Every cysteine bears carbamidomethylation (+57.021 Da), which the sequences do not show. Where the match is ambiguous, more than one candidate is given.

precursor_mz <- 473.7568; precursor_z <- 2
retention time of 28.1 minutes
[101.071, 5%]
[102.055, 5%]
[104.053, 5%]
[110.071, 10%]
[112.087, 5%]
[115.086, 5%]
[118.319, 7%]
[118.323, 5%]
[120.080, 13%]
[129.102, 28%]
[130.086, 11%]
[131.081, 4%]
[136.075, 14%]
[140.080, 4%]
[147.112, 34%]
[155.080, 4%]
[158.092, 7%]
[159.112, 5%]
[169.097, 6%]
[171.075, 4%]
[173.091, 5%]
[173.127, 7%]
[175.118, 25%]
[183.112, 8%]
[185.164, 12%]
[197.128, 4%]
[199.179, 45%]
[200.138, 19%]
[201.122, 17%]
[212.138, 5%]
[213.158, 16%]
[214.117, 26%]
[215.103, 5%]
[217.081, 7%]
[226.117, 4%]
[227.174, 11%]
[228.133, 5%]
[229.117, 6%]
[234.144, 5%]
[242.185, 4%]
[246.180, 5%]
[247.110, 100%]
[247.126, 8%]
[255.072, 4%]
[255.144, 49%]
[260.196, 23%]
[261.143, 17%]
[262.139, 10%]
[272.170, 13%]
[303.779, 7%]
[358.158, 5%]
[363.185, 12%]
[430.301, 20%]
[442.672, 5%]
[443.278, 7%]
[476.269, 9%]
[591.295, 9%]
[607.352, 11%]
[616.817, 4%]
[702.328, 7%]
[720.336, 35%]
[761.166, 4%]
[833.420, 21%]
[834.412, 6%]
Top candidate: IIEDLTDK, probability 0.99
Molecular formula: C41H71N9O16
Calculated mass: 945.5019 Da
Error: -3.0 ppm
Backbone bonds with an ion: 7 of 7
Protein: GRIP and coiled-coil domain-containing protein 2-like (LOC116301995, A0A6P8IJG5)
Protein positions: 977-984
Residues whose order the peaks leave open: none
Labelled peaks:
[101.071, 5%] (none)
[102.055, 5%] (immonium E)
[104.053, 5%] (none)
[110.071, 10%] (none)
[112.087, 5%] (none)
[115.086, 5%] (none)
[118.319, 7%] (none)
[118.323, 5%] (none)
[120.080, 13%] (none)
[129.102, 28%] (y1-H2O)
[130.086, 11%] (y1-NH3)
[131.081, 4%] (none)
[136.075, 14%] (none)
[140.080, 4%] (none)
[147.112, 34%] (y1)
[155.080, 4%] (none)
[158.092, 7%] (none)
[159.112, 5%] (none)
[169.097, 6%] (none)
[171.075, 4%] (none)
[173.091, 5%] (none)
[173.127, 7%] (none)
[175.118, 25%] (none)
[183.112, 8%] (none)
[185.164, 12%] (none)
[197.128, 4%] (none)
[199.179, 45%] (a2)
[200.138, 19%] (none)
[201.122, 17%] (none)
[212.138, 5%] (none)
[213.158, 16%] (none)
[214.117, 26%] (none)
[215.103, 5%] (none)
[217.081, 7%] (none)
[226.117, 4%] (none)
[227.174, 11%] (b2)
[228.133, 5%] (none)
[229.117, 6%] (none)
[234.144, 5%] (none)
[242.185, 4%] (none)
[246.180, 5%] (none)
[247.110, 100%] (none)
[247.126, 8%] (none)
[255.072, 4%] (none)
[255.144, 49%] (none)
[260.196, 23%] (none)
[261.143, 17%] (none)
[262.139, 10%] (y2)
[272.170, 13%] (none)
[303.779, 7%] (none)
[358.158, 5%] (int. IED)
[363.185, 12%] (y3)
[430.301, 20%] (none)
[442.672, 5%] (none)
[443.278, 7%] (none)
[476.269, 9%] (y4)
[591.295, 9%] (y5)
[607.352, 11%] (none)
[616.817, 4%] (none)
[702.328, 7%] (y6-H2O)
[720.336, 35%] (y6)
[761.166, 4%] (none)
[833.420, 21%] (y7)
[834.412, 6%] (none)

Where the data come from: The specimen is from Actinia fragacea. Experimental condition: extract: SDT buffer protein extract, trypsin digest. Enzyme used for proteolysis: trypsin. Fragment spectra were generated by HCD and measured on Q Exactive HF.